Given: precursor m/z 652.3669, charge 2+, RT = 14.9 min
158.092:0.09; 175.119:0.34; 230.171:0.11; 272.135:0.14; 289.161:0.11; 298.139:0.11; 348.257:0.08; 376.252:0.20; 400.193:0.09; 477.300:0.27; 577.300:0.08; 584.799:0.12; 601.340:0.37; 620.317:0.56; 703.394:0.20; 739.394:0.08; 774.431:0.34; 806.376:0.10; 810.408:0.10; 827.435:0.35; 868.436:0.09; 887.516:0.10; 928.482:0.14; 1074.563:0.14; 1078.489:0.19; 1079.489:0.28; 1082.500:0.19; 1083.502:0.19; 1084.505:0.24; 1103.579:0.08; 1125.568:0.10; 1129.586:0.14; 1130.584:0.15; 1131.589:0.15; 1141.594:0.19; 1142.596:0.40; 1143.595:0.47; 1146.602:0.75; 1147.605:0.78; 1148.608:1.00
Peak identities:
* 601.340 = y_5
* 827.435 = y_7
* 175.119 = y_1
* 774.431 = b_5
* 477.300 = b_2
* 703.394 = b_4
* 376.252 = b_1
* 272.135 = y_2-NH3
* 928.482 = y_8
* 298.139 = int PEA
* 289.161 = y_2
* 887.516 = b_6
* 810.408 = y_7-NH3
* 400.193 = y_3-NH3
* 158.092 = y_1-NH3
* 348.257 = a_1
Interpretation: (tmtpro)-ATPEAIQNR
Conf.: confident, 99%
Other possibilities: nothing close
PTMs: a TMTpro tag on the N-terminus | Mass error: -1.8 ppm | Intensity explained: 32% | Cleavages seen: 7 of 8 | From protein: RNA-binding protein 41 (RBM41, Q96IZ5) | Location: 112-120 | Protein's organism: Homo sapiens | Order not shown by the fragments: P3-E4

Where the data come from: The sample derives from Homo sapiens. The sample: material: cells. The peptides result from digestion with trypsin. Fragment ions were generated by HCD.